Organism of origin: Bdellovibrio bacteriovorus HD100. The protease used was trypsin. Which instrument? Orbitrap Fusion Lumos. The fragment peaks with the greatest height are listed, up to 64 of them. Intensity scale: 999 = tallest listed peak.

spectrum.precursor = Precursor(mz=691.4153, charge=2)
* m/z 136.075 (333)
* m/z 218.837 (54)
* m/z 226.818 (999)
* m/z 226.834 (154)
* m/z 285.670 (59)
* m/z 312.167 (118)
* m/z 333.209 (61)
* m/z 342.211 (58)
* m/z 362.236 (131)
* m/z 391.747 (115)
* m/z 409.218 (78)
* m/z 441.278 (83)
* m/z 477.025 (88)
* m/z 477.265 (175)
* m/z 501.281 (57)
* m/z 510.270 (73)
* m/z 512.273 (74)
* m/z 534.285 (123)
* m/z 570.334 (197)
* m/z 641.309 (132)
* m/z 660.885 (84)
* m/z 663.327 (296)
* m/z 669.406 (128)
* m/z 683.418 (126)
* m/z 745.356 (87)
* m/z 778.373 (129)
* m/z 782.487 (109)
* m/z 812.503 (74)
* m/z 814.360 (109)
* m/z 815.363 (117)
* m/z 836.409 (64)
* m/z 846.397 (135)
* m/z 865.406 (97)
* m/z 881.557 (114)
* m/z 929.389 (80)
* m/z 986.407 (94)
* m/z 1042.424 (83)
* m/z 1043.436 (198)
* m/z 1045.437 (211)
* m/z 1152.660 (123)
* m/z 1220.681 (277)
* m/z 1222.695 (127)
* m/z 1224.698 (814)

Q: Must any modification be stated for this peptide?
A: Yes. To report: a TMTpro tag on the N-terminus.

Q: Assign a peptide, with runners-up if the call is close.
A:
1. [TMTpro]-GAHIVVATPGR	0.99

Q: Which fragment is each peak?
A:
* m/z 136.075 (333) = ?
* m/z 218.837 (54) = ?
* m/z 226.818 (999) = ?
* m/z 226.834 (154) = ?
* m/z 285.670 (59) = ?
* m/z 312.167 (118) = y3-NH3+
* m/z 333.209 (61) = ?
* m/z 342.211 (58) = ?
* m/z 362.236 (131) = b1+
* m/z 391.747 (115) = b5++
* m/z 409.218 (78) = ?
* m/z 441.278 (83) = b6++
* m/z 477.025 (88) = ?
* m/z 477.265 (175) = ?
* m/z 501.281 (57) = y5+
* m/z 510.270 (73) = ?
* m/z 512.273 (74) = ?
* m/z 534.285 (123) = ?
* m/z 570.334 (197) = b3+
* m/z 641.309 (132) = ?
* m/z 660.885 (84) = ?
* m/z 663.327 (296) = ?
* m/z 669.406 (128) = ?
* m/z 683.418 (126) = b4+
* m/z 745.356 (87) = ?
* m/z 778.373 (129) = ?
* m/z 782.487 (109) = b5+
* m/z 812.503 (74) = y8+
* m/z 814.360 (109) = ?
* m/z 815.363 (117) = ?
* m/z 836.409 (64) = ?
* m/z 846.397 (135) = ?
* m/z 865.406 (97) = ?
* m/z 881.557 (114) = b6+
* m/z 929.389 (80) = ?
* m/z 986.407 (94) = ?
* m/z 1042.424 (83) = ?
* m/z 1043.436 (198) = ?
* m/z 1045.437 (211) = ?
* m/z 1152.660 (123) = ?
* m/z 1220.681 (277) = ?
* m/z 1222.695 (127) = ?
* m/z 1224.698 (814) = ?

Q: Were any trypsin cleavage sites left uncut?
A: Zero.

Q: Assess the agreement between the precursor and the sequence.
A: The error is -0.1 ppm, given a calculated m/z of 691.4154.